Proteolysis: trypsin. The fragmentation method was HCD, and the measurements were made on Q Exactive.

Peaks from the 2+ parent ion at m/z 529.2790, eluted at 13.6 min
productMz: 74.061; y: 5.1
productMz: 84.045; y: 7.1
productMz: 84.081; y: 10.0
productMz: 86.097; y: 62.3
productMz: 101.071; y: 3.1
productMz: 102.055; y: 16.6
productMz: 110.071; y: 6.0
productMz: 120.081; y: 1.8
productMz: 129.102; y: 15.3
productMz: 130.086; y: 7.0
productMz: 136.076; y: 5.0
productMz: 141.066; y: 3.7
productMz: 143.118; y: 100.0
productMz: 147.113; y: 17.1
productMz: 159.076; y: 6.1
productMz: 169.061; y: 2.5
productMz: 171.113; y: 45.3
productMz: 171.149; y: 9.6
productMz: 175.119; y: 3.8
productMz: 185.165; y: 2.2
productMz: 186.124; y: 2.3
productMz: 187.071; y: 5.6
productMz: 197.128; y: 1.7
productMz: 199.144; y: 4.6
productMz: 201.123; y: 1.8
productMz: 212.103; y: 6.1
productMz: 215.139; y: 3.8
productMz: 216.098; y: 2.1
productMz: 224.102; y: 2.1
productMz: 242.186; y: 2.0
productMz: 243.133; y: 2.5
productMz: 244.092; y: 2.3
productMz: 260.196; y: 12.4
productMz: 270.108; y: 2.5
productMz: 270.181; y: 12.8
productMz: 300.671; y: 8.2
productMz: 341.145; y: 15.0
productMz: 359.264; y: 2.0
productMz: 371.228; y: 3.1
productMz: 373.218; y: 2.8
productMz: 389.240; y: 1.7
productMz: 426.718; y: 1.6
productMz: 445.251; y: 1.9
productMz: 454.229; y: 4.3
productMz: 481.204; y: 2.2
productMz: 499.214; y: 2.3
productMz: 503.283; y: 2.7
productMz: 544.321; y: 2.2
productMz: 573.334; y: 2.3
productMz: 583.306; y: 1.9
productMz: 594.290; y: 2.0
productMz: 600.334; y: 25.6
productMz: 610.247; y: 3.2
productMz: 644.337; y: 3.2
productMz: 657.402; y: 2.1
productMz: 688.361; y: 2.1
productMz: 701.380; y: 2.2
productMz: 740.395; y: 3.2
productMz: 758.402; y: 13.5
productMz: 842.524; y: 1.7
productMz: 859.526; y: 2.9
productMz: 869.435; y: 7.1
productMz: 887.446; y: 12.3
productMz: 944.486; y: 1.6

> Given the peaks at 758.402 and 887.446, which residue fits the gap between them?
The gap comes to 129.044. The residue that fits is glutamate (E), residue mass 129.043.

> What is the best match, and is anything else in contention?
1. GLEGTPNEIK [very high, 99%]

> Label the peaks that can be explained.
y1 147.113, y2 260.196, y3 389.240, y4 503.283, y5 600.334, y5²⁺ 300.671, y6 701.380, y7 758.402, y8 887.446, b2 171.113, y1-H2O 129.102, y1-NH3 130.086, y2-H2O 242.186, y3-H2O 371.228, y5-NH3 583.306, y7-H2O 740.395, y8-H2O 869.435, a2 143.118, internal GT-H2O 141.066, internal GT 159.076, internal EG-H2O 169.061, internal EG 187.071, internal PN 212.103, internal LE-CO 215.139, internal NE-CO 216.098, internal LE 243.133, internal NE 244.092, internal PNE 341.145, internal PNEI 454.229, T immonium 74.061, E-H2O immonium 84.045, K-NH3 immonium 84.081, L/I immonium 86.097, E immonium 102.055

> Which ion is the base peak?
m/z 143.118 is a2: the first 2 residues (GL), charge 1+, minus CO.

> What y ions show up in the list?
y1, y2, y3, y4, y5, y6, y7 and y8.

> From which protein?
F420-0:Gamma-glutamyl ligase (SAMN05660923_02131, A0A1H3ATD7, Tepidimicrobium xylanilyticum), residues 308 to 317.

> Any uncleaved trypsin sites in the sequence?
No missed cleavages.